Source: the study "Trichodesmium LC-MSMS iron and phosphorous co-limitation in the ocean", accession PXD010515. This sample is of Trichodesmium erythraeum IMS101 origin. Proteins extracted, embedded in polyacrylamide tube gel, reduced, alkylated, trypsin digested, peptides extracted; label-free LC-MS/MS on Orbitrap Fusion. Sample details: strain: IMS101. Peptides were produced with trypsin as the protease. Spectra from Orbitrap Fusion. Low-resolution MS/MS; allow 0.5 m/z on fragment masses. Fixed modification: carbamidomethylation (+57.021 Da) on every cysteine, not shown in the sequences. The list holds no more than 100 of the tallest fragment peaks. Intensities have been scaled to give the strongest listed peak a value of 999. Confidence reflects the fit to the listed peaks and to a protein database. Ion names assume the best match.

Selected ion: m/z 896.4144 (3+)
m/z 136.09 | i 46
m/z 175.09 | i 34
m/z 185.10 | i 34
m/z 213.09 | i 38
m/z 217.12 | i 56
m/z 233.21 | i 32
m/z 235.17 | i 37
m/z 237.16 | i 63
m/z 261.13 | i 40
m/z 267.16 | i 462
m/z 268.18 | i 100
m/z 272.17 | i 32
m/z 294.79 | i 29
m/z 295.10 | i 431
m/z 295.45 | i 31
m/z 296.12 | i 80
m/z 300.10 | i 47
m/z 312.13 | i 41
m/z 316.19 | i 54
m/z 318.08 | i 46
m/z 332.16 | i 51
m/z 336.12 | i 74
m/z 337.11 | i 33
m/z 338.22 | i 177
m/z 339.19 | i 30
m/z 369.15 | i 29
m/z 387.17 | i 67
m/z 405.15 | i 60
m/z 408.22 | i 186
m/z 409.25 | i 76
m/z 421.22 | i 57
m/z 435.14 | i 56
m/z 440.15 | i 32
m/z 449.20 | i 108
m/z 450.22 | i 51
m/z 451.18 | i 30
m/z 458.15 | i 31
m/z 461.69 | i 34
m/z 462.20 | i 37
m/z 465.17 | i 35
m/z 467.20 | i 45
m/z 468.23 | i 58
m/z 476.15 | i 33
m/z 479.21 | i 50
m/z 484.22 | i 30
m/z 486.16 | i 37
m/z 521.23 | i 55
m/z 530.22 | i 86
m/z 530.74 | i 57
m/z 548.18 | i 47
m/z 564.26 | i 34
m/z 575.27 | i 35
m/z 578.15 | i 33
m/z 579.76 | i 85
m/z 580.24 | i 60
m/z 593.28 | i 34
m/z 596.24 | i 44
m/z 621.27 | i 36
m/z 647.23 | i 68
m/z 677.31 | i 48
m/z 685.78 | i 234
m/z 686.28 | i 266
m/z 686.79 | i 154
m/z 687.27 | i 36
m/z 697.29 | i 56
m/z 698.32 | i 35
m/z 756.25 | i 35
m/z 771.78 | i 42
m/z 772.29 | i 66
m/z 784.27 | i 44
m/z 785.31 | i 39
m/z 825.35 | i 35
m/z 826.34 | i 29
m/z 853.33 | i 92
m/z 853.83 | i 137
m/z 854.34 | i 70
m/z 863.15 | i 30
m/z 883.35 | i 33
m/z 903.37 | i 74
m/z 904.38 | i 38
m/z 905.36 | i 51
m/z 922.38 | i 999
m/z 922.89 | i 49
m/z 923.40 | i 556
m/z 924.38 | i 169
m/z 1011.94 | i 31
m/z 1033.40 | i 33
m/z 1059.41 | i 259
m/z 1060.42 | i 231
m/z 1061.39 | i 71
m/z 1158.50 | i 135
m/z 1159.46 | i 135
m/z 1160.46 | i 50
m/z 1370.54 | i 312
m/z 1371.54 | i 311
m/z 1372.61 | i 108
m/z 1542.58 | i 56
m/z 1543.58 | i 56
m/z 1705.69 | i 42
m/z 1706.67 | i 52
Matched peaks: y1 +R (175.09), y2 +Y (338.22), y3 +E (467.20), y4 +E (596.24), y5 +T (697.29), y6 +Q (825.35), y7 +P (922.38), y7 2+ (461.69), y8 +H (1059.41), y8 2+ (530.22), y9 +V (1158.50), y9 2+ (579.76), y11 +PD (1370.54), y11 2+ (686.28), y13 +GD (1542.58), y13 2+ (771.78), y14 +Y (1705.69), y14 2+ (853.83), b2 +FF (295.10), b3 +L (408.22), b4 +A (479.21), y3-H2O (449.20), y7-NH3 (905.36), a2 (267.16), Y immonium (136.09), y11 isotope (1371.54), y13 isotope (1543.58), y14 isotope (1706.67)
Peptide call: FFLASTSEVYGDPDVHPQTEEYR
Est. probability: 99%
Elemental formula: C121H171N29O41
Precursor mass error: +1.0 ppm
Backbone bonds with an ion: 15 of 22
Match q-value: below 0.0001
From protein: UDP-glucuronate decarboxylase (Tery_2478, Q111Y7)
Protein positions: 109-131
Organism: Trichodesmium erythraeum
Precursor neutral mass: 2686.221 Da
Order taken from the database: S5-V9, G11-D12, P13-D14